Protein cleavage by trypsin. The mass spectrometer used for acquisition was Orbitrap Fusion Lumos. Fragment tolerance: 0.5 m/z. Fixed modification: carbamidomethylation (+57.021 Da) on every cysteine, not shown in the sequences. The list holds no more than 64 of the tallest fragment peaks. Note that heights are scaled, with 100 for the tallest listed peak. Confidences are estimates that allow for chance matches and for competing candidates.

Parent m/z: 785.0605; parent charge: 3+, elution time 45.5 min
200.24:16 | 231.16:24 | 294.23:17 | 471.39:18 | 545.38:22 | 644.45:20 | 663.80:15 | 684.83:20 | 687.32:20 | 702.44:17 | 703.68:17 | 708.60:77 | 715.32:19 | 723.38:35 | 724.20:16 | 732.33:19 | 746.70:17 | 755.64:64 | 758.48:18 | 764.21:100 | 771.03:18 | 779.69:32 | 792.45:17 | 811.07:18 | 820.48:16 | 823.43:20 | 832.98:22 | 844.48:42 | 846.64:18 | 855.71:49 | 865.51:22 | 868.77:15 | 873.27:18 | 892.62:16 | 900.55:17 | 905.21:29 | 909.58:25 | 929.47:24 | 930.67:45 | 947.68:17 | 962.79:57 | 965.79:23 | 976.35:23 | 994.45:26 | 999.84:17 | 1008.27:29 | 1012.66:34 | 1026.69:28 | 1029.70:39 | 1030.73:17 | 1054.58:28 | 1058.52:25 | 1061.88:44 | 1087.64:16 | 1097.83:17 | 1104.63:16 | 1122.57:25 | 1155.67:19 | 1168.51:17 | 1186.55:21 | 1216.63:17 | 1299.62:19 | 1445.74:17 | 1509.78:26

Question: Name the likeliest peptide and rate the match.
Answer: TEAKDVAEPLLQEHQQIEM(+15.99)K [0.99]

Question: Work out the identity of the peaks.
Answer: 294.23: y2, 792.45: y6, 929.47: y7, 1058.52: y8, 1186.55: y9, 1299.62: y10, 1509.78: y12, 755.64: y12(2+), 855.71: y14(2+), 905.21: y15(2+), 962.79: y16(2+), 1026.69: y17(2+), 684.83: y17(3+), 1061.88: y18(2+), 708.60: y18(3+), 231.16: b2, 545.38: b5, 644.45: b6, 715.32: b7, 844.48: b8, 471.39: b9(2+), 1054.58: b10, 909.58: b16(2+), 1168.51: y9-18, 811.07: y13-18(2+), 846.64: y14-18(2+), 900.55: b16-18(2+)

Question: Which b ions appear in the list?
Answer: b2, b5, b6, b7, b8, b9, b10 and b16.

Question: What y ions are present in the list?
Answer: y2, y6, y7, y8, y9, y10, y12, y14, y15, y16, y17 and y18.

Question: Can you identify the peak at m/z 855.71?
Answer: m/z 855.71 = y14(2+); the last 14 residues (AEPLLQEHQQIEMK), charge 2+.

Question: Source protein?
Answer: Anion exchange protein (SLC4A1, A0ABM5GRM5), residues 251 to 270.